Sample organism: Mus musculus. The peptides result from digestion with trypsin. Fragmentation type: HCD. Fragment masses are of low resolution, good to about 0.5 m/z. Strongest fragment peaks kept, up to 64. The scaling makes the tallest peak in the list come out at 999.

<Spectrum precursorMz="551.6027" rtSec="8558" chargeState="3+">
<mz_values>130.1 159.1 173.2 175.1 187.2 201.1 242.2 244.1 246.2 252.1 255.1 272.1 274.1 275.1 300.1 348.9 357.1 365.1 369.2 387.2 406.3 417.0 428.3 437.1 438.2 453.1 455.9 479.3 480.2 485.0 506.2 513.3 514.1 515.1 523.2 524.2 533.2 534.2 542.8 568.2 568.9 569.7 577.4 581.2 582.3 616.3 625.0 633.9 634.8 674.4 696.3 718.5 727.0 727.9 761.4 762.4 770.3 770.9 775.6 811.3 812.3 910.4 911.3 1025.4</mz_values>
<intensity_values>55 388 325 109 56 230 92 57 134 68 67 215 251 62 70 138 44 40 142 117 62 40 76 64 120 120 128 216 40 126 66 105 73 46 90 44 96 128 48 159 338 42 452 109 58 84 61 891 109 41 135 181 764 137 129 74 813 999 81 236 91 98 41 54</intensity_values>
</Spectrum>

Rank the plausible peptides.
ISWLQDVDDKYDR
How sure: 99%

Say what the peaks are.
y1 at 175.1 | y3 at 453.1 | y4 at 581.2 | y5 at 696.3 | y5²⁺ at 348.9 | y6 at 811.3 | y6²⁺ at 406.3 | y7 at 910.4 | y7²⁺ at 455.9 | y8 at 1025.4 | y8²⁺ at 513.3 | y9²⁺ at 577.4 | y10²⁺ at 633.9 | y11²⁺ at 727.0 | y11³⁺ at 485.0 | y12²⁺ at 770.3 | b2 at 201.1 | b3 at 387.2 | b8²⁺ at 479.3 | y2-H2O at 272.1 | y9-H2O²⁺ at 568.2 | y12-H2O²⁺ at 761.4 | b3-H2O at 369.2 | a2 at 173.2 | W immonium at 159.1 | y6 iso1 at 812.3 | y7 iso1 at 911.3

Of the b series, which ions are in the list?
b2, b3 and b8.

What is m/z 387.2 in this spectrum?
That's b3 at m/z 387.2, in other words the first 3 residues (ISW), charge 1+.